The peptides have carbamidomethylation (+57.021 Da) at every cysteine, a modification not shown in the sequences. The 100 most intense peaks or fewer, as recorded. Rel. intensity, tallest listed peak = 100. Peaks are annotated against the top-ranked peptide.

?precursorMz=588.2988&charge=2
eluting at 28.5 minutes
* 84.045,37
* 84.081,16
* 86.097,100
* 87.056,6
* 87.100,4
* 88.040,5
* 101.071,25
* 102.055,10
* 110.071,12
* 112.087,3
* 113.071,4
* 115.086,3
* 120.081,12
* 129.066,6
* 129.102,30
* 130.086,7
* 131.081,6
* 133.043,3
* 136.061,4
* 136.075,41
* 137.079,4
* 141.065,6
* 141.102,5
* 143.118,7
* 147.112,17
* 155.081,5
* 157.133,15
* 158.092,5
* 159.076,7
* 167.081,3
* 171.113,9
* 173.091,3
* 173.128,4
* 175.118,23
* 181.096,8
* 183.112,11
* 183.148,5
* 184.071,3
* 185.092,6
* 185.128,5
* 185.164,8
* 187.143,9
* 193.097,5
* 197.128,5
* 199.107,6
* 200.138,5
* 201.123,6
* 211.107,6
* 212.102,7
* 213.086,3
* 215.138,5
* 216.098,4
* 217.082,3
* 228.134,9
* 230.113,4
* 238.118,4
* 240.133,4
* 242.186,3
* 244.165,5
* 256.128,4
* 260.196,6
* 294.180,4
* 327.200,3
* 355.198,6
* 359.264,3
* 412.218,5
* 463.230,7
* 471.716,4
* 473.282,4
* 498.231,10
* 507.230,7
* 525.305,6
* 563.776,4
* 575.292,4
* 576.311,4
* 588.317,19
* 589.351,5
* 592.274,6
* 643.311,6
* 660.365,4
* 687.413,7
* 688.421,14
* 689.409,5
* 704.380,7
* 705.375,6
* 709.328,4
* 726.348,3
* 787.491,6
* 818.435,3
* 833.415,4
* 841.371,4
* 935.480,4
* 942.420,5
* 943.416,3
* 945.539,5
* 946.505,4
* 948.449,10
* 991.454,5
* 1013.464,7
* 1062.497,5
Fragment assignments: 86.097 L/I immonium, 84.045 E-H2O immonium, 129.102 y1-H2O, 147.112 y1, 84.081 K-NH3 immonium, 102.055 E immonium, 948.449 y8, 228.134 b2, 130.086 y1-NH3, 704.380 y6, 260.196 y2, 211.107 b2-NH3, 87.056 N immonium, 1062.497 y9, 200.138 a2, 88.040 D immonium, 833.415 y7, 87.100 L/I immonium iso1, 242.186 y2-H2O, 359.264 y3
Best hit: LNDEDTEVLK (confidence 0.90)
Modifications: none; Chemical formula: C49H82N12O21; Monoisotopic mass: 1174.5717 Da; Precursor mass error: +9.6 ppm; Intensity explained: 36%; Cleavages seen: 7 of 9; Protein match: TOG domain-containing protein (PHATRDRAFT_49748, B7GBS0); Organism: Phaeodactylum tricornutum; Neutral mass: 1174.583 Da; Residues the ladder does not order: D5-E7

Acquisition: Organism: Phaeodactylum tricornutum. Recorded for this sample: material: cells. Digestion of the proteins employed trypsin. Instrument | Q Exactive Plus.